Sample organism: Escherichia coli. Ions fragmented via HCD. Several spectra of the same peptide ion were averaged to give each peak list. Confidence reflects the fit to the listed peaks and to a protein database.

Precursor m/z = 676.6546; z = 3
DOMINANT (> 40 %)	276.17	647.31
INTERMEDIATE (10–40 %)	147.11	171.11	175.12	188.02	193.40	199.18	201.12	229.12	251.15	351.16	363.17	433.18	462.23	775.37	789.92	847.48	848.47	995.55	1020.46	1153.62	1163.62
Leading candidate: YGAAVVVMAFDEQGQADTR (90%)
Molecular formula: C87H134N24O30S
Calculated monoisotopic mass: 2026.9418 Da
Backbone bonds with an ion: 6 of 18
From protein: Methionine synthase (metH, P13009)
Location: 476-494
Organism: Escherichia coli
Order not fixed by the main ion series: Y1-A4, V6-E12, G14-D17
Annotated peaks: 171.11 is internal AV; 175.12 is y1; 276.17 is y2; 363.17 is b4; 462.23 is b5; 647.31 is y6; 775.37 is y7